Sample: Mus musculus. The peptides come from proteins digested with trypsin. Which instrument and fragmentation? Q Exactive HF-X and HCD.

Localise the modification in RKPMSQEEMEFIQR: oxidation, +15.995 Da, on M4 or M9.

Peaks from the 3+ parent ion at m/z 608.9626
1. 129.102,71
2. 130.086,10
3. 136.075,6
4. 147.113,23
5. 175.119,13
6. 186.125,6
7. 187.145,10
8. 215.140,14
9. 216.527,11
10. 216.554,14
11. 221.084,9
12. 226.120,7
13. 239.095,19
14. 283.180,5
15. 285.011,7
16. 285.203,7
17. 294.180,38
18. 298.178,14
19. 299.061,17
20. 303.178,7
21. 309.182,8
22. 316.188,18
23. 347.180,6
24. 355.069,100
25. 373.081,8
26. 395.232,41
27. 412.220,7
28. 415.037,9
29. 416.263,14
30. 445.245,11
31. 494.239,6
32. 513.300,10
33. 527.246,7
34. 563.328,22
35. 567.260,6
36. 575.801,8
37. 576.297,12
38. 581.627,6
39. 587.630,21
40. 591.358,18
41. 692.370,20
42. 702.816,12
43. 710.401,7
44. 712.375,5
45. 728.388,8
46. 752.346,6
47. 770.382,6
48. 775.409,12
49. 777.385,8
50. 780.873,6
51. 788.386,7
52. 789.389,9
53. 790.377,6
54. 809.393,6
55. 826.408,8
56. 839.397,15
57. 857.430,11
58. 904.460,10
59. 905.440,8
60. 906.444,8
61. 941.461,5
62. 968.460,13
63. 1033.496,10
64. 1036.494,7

The peptide is RKPMSQEEM(+15.99)EFIQR, with the modification on M9. Looking at b4 at 513.300, b7 at 857.430 and y7 at 968.460, the match is with M9, not with M4.

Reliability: secure
Ion assignments: y4 at 563.328, prec-CH4SO 3+ at 587.630, y5 at 692.370, y3 at 416.263, y7 at 968.460, y1 at 175.119, y6-CH4SO at 775.409, b7 at 857.430, b4 at 513.300, y8-CH4SO at 1033.496, y7-CH4SO at 904.460, b6 at 728.388, y2 at 303.178, b2 at 285.203, b9 2+ at 567.260